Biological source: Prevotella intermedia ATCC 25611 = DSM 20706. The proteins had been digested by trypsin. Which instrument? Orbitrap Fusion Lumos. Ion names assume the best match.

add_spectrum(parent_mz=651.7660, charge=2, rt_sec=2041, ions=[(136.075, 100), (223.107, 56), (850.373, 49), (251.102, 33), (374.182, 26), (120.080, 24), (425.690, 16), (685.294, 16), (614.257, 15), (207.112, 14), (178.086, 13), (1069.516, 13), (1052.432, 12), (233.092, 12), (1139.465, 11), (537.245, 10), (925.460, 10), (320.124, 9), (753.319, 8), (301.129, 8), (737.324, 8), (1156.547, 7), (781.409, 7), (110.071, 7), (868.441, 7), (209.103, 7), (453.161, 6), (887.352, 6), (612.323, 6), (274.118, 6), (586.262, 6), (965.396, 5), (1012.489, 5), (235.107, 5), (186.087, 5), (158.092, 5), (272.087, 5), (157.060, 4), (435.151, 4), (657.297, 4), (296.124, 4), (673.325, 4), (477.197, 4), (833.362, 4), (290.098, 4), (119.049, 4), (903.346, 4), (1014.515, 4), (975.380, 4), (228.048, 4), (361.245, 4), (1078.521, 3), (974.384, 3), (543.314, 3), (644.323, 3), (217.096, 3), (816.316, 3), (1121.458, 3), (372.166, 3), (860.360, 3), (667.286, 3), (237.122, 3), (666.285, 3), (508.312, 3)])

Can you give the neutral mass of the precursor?
1301.517 Da [(m/z − 1.00728) × 2].

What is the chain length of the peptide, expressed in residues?
11 amino acid residues.

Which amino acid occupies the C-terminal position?
Phenylalanine (F).

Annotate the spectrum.
H immonium = 110.071, F immonium = 120.080, Y immonium = 136.075, int(HA) = 209.103, a2 = 223.107, b2-H2O = 233.092, y2 = 237.122, b2 = 251.102, int(SSD-H2O) = 272.087, int(SSD) = 290.098, int(YH) = 301.129, b3-H2O = 320.124, int(YHA) = 372.166, y3 = 374.182, y7++ = 425.690, b4-H2O = 435.151, b4 = 453.161, int(PSEY) = 477.197, y4 = 537.245, int(PSEYH) = 614.257, y5 = 666.285, int(PSEYHA) = 685.294, y6 = 753.319, y7 = 850.373, y8 = 965.396, y9 = 1052.432, y10-H2O = 1121.458, y10 = 1139.465

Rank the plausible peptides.
YSSDPSEYHAF
Assignment confidence: firm, 99%

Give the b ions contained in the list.
b2 and b4.

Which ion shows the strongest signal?
Assignment for m/z 136.075: Y immonium, i.e. the immonium ion of tyrosine.

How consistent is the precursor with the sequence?
The m/z calculates to 651.7673, so the error is -2.0 ppm.